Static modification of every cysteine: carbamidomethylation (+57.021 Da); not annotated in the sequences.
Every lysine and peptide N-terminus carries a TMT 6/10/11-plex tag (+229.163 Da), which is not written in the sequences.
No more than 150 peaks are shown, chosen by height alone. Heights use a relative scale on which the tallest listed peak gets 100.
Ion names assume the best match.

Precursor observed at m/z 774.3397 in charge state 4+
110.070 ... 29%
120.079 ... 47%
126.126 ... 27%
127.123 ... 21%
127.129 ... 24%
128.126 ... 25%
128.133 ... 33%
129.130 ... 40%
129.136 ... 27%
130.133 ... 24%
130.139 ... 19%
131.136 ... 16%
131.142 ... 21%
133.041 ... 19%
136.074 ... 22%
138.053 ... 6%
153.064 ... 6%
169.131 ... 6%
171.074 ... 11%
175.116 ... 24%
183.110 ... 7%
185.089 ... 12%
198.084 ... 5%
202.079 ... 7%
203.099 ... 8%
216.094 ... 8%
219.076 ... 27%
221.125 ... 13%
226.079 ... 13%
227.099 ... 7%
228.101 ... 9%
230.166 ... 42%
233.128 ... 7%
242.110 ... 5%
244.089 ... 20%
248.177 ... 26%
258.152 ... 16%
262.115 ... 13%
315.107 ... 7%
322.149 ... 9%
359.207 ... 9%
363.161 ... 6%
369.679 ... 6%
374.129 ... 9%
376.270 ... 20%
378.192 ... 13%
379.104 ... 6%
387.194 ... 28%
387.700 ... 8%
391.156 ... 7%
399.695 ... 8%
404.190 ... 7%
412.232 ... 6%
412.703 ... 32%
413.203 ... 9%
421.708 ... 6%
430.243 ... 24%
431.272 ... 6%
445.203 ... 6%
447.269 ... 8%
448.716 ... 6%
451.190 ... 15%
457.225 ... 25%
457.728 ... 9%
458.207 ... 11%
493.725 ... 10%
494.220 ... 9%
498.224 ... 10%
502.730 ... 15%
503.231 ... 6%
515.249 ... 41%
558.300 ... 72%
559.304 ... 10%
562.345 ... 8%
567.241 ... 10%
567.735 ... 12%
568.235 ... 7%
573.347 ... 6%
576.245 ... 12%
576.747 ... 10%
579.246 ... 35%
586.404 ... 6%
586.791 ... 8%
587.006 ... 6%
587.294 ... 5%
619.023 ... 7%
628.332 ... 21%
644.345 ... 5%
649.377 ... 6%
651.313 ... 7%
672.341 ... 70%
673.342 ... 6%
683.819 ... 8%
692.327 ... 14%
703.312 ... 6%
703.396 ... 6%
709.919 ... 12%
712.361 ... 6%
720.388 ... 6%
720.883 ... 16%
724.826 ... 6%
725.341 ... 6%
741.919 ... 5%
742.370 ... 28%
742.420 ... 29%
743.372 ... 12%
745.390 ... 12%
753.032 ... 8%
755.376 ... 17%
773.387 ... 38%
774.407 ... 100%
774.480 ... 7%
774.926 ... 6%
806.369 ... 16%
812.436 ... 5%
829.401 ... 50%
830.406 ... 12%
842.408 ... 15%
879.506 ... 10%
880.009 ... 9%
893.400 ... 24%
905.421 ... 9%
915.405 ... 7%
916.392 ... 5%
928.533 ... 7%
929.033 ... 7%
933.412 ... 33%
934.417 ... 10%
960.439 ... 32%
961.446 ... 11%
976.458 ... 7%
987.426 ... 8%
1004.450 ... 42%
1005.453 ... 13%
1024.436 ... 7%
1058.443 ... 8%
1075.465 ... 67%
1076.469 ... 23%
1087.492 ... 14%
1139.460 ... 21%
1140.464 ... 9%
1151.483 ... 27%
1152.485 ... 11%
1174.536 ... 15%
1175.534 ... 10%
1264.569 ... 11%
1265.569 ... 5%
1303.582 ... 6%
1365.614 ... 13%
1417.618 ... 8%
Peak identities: 175.116 [y1]; 322.149 [y2]; 451.190 [y3]; 579.246 [y4]; 692.327 [y5]; 806.369 [y6]; 893.400 [y7]; 1024.436 [y8]; 1139.460 [y9]; 359.207 [b1]; 430.243 [b2]; 558.300 [b3]; 672.341 [b4]; 933.412 [b6]; 1004.450 [b7]; 1151.483 [b8]; 1264.569 [b9]; 1365.614 [b10]; 258.152 [y2-CH4SO]; 153.064 [y2-NH3 2+]; 387.194 [y3-CH4SO]; 515.249 [y4-CH4SO]; 628.332 [y5-CH4SO]; 742.370 [y6-CH4SO]; 829.401 [y7-CH4SO]; 960.439 [y8-CH4SO]; 1075.465 [y9-CH4SO]; 1174.536 [y10-CH4SO]; 1417.618 [y12-CH4SO]; 412.232 [b2-H2O]; 755.376 [b5-H2O]; 915.405 [b6-H2O]; 916.392 [b6-NH3]; 987.426 [b7-NH3]; 1087.492 [b8-CH4SO]; 644.345 [a4]; 905.421 [a6]; 976.458 [a7]; 363.161 [internal-TFN]; 379.104 [internal-CAM[+15.9949]]; 391.156 [internal-FNE]; 120.079 [immonium F]; 133.041 [immonium C(cam)]; 230.166 [intact tag]; 126.126 [tag reporter]; 127.123 [tag reporter]; 127.129 [tag reporter]; 128.126 [tag reporter]; 128.133 [tag reporter]; 129.130 [tag reporter]; 129.136 [tag reporter]; 130.133 [tag reporter]; 130.139 [tag reporter]; 131.136 [tag reporter]; 131.142 [tag reporter]; 559.304 [b3 isotope]; 673.342 [b4 isotope]; 743.372 [y6-CH4SO isotope]; 830.406 [y7-CH4SO isotope]; 934.417 [b6 isotope]; 961.446 [y8-CH4SO isotope]; 1005.453 [b7 isotope]; 1076.469 [y9-CH4SO isotope]; 1140.464 [y9 isotope]; 1152.485 [b8 isotope]; 1175.534 [y10-CH4SO isotope]; 1265.569 [b9 isotope]
Peptide: EAQNTCAM[+15.9949]LTTFNEVDMSNIQEM[+15.9949]R (0.99)
Elemental formula: C122[13C]4H205N34[15N]O47S4
Mass error: -13.5 ppm
Explained intensity: 59%
Backbone bonds with an ion: 18 of 23
From protein: Dihydrolipoyllysine-residue succinyltransferase component of 2-oxoglutarate dehydrogenase complex, mitochondrial (Dlst, Q9D2G2)
Location: 241-264
Organism: Mus musculus
Neutral mass: 3093.330 Da
Residues the ladder does not order: T5-C6, T11-V15

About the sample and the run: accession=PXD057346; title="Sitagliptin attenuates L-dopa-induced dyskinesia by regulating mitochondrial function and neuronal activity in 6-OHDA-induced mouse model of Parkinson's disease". The sample was obtained from Mus musculus. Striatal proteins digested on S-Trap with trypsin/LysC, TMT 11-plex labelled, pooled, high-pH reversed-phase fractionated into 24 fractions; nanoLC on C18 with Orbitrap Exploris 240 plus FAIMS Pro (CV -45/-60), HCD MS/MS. Digestion enzyme: trypsin. Data were collected with HCD fragmentation on Orbitrap Exploris 240.